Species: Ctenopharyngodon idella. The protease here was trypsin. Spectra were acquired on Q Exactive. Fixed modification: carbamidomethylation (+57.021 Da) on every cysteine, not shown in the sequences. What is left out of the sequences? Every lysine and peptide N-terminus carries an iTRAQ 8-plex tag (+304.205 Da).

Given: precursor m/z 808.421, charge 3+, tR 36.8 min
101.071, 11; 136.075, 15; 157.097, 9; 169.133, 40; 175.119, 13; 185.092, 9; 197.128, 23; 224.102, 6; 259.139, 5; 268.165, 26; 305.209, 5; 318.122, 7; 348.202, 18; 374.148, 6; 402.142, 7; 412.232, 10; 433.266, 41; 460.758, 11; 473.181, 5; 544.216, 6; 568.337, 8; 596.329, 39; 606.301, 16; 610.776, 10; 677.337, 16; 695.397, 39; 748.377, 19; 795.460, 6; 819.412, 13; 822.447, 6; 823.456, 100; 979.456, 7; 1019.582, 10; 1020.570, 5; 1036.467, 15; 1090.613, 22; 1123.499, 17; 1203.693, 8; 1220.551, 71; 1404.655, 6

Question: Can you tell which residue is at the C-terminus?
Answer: R, that is, arginine.

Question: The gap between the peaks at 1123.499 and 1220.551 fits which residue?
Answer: The two peaks differ by 97.052; this matches proline (P), residue mass 97.053.

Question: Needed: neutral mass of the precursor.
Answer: 2422.241 Da, found by subtracting 1.00728 from the m/z and multiplying the difference by 3.

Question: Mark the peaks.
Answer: 175.119 is y1 +R; 606.301 is y5; 677.337 is y6 +A; 748.377 is y7 +A; 819.412 is y8 +A; 979.456 is y9 +C; 1036.467 is y10 +G; 1123.499 is y11 +S; 1220.551 is y12 +P; 610.776 is y12(2+); 1404.655 is y14 +AL; 433.266 is b1 +Q; 596.329 is b2 +Y; 695.397 is b3 +V; 823.456 is b4 +Q; 1019.582 is b6 +PV; 1090.613 is b7 +A; 1203.693 is b8 +L; 318.122 is y2-NH3; 568.337 is a2; 795.460 is a4; 157.097 is internal PS-CO; 169.133 is internal PV-CO; 185.092 is internal PS; 197.128 is internal PV; 268.165 is internal PVA; 374.148 is internal CAAA; 402.142 is internal PSGC; 473.181 is internal PSGCA; 544.216 is internal PSGCAA; 101.071 is Imm-Q; 136.075 is Imm-Y; 305.209 is tag ion

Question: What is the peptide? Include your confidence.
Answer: QYVQPVALPSGCAAAGTLCR
Conf.: 99%
Also possible: none close

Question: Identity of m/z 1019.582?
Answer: m/z 1019.582 is identified as b6, representing the first 6 residues (QYVQPV), charge 1+.